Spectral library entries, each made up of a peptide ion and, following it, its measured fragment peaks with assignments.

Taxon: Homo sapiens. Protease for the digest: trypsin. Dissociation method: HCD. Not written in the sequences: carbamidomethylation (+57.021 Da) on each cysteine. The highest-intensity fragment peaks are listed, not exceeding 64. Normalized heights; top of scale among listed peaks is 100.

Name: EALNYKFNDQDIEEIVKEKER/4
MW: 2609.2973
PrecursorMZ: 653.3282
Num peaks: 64
102.055 29 a1
120.080 39 Imm-F
129.102 81
136.075 26 Imm-Y
155.081 46
157.133 71 internal-AL-CO
173.091 72 a2
173.127 24
175.118 25 y1
183.076 38 b2-H2O
185.128 44 internal-AL
201.086 59 b2
201.121 25
215.138 12
228.133 44 internal-LN
250.117 22
259.090 12 internal-EE
268.164 15
292.163 17 internal-YK
296.159 24 b3-H2O
314.169 13 b3
365.179 24
394.733 14 y6^2
410.201 19 b4-H2O
432.254 19 y3
451.275 18 y7^2
504.257 13
515.795 25 y8^2
561.299 27 y4
571.314 13 y9-H2O^2
573.264 27 b5-H2O
580.316 56 y9^2
623.805 14
636.857 56 y10^2
655.335 49
668.326 16
668.672 16
674.013 36 y16^3
680.343 12
689.392 51 y5
694.371 100 y11^2
728.366 49 y17^3
734.304 12
744.871 16
749.888 44 y12-NH3^2
755.034 14
758.401 33 y12^2
760.707 32
766.383 58 y18^3
780.385 61
788.459 53 y6
804.078 30 y19^3
804.410 58 y19^3 isotope
815.913 26 y13^2
848.422 13 b7-H2O
872.935 39 y14^2
901.541 21 y7
937.961 16 y15-NH3^2
946.467 75 y15^2
1010.519 13 y16^2
1011.015 19 y16^2 isotope
1030.586 21 y8
1047.472 12
1159.627 24 y9
Estimated probability: 99%